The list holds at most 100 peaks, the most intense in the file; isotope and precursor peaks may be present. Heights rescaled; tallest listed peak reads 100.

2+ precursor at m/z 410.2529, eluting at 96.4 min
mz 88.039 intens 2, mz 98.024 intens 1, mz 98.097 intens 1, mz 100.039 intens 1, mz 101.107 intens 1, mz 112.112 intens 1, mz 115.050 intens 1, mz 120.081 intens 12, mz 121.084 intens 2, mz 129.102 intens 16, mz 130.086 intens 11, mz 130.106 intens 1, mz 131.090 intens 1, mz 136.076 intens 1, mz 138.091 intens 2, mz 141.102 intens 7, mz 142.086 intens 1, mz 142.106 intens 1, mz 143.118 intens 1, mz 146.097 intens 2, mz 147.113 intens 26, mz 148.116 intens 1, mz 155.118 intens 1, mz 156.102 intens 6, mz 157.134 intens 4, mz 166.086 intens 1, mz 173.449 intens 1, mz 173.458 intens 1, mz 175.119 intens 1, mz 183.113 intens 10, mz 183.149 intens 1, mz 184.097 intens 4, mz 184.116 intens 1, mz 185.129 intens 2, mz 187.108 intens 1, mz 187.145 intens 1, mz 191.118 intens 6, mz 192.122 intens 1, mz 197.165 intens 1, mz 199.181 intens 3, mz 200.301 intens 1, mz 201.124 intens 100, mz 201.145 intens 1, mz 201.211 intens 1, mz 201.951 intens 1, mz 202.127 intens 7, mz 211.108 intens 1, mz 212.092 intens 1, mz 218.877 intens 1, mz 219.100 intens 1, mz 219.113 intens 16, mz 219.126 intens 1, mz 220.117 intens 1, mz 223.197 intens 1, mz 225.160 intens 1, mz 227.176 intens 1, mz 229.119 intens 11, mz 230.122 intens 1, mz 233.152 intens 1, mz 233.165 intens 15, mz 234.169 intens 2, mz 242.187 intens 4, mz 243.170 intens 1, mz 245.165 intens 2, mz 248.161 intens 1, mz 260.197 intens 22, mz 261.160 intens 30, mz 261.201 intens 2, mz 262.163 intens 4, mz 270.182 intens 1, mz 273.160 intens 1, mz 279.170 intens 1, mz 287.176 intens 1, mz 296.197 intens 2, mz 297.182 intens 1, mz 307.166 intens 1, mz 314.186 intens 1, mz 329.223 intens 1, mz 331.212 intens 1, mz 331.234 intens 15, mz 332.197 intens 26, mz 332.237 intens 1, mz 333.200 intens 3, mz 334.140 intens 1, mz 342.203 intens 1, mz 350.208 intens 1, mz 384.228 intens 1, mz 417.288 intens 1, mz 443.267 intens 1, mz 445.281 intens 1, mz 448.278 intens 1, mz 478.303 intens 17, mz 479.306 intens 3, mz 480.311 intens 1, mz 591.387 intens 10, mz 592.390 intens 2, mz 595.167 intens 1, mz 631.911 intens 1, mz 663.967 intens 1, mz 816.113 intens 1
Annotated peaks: 147.113 [y1] | 260.197 [y2] | 331.234 [y3] | 478.303 [y4] | 591.387 [y5] | 296.197 [y5^2] | 229.119 [b2] | 342.203 [b3] | 129.102 [y1-H2O] | 130.086 [y1-NH3] | 242.187 [y2-H2O] | 243.170 [y2-NH3] | 211.108 [b2-H2O] | 88.039 [a1] | 201.124 [a2] | 157.134 [int AL-CO] | 185.129 [int AL] | 191.118 [int FA-CO] | 199.181 [int LI-CO] | 219.113 [int FA] | 227.176 [int LI] | 233.165 [int IF-CO] | 261.160 [int IF] | 332.197 [int IFA] | 445.281 [int LIFA] | 101.107 [Imm-K] | 120.081 [Imm-F] | 121.084 [Imm-F isotope] | 130.106 [y1-H2O isotope] | 131.090 [y1-NH3 isotope] | 148.116 [y1 isotope] | 192.122 [int FA-CO isotope] | 220.117 [int FA isotope] | 230.122 [b2 isotope] | 234.169 [int IF-CO isotope] | 261.201 [y2 isotope] | 262.163 [int IF isotope] | 332.237 [y3 isotope] | 333.200 [int IFA isotope] | 479.306 [y4 isotope] | 480.311 [y4 2nd isotope] | 592.390 [y5 isotope]
Suggested sequence: DLIFALK (0.98)
Modifications: none; Formula: C40H66N8O10; Calculated monoisotopic mass: 818.4902 Da; Error: +1.3 ppm; Explained intensity: 85%; Protein match: Bifunctional purine biosynthesis protein PurH (purH, Q8REV6); Residues: 392-398; Order taken from the database: D1-L2

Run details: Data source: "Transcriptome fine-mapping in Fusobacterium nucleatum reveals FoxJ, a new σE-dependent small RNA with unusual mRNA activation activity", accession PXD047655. The biological material was derived from Fusobacterium nucleatum subsp. nucleatum ATCC 23726. Protein cleavage by trypsin. Instrument: Orbitrap Fusion; fragmentation: HCD.